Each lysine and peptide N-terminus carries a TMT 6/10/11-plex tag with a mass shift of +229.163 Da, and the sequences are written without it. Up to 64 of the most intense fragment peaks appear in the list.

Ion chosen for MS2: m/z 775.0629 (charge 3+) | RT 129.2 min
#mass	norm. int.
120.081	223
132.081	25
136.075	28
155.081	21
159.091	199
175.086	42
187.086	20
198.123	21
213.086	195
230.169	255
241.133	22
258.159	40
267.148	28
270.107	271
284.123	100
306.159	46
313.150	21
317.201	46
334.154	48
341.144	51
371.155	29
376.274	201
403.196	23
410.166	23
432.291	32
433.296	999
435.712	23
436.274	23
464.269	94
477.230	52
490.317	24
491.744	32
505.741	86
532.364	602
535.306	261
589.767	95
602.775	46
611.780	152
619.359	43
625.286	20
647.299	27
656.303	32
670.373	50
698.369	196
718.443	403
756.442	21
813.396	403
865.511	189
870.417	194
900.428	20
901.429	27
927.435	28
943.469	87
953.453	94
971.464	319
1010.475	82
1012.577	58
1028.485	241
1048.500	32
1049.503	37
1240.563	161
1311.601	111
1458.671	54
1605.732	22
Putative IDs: {"SFAYDGTGPDAFFWVGK": 0.99}
Modified residues: only the fixed ones | Elemental formula: C106[13C]8H157N21[15N]2O29 | Matched intensity: 86% | Backbone bonds with an ion: 15 of 16 | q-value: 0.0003 | Neutral mass: 2322.167 Da | Residues the ladder does not order: P9-D10
Peak identities: 376.274 y1 +K, 433.296 y2 +G, 532.364 y3 +V, 718.443 y4 +W, 865.511 y5 +F, 1012.577 y6 +F, 317.201 b1 +S, 464.269 b2 +F, 535.306 b3 +A, 698.369 b4 +Y, 813.396 b5 +D, 870.417 b6 +G, 971.464 b7 +T, 1028.485 b8 +G, 1240.563 b10 +PD, 1311.601 b11 +A, 1458.671 b12 +F, 1605.732 b13 +F, 953.453 b7-H2O, 1010.475 b8-H2O, 436.274 a2, 670.373 a4, 943.469 a7, 155.081 internal GP, 213.086 internal PD, 270.107 internal GPD, 284.123 internal PDA, 306.159 internal FW-CO, 313.150 internal GTGP, 334.154 internal FW, 341.144 internal GPDA, 371.155 internal TGPD, 120.081 imm. F, 136.075 imm. Y, 159.091 imm. W, 230.169 cleaved tag

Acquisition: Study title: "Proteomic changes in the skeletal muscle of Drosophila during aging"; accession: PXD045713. Organism(s): Drosophila melanogaster. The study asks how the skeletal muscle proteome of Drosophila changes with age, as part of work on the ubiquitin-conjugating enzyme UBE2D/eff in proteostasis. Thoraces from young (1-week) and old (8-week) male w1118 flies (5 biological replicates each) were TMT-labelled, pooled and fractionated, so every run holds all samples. Conditions of this sample: run type: fraction series; strain: w1118; material: thorax (skeletal muscle), male; mixed conditions: age 1 week and 8 weeks; fraction: 4. Protein digestion was performed with trypsin. These are HCD spectra acquired on Orbitrap Fusion.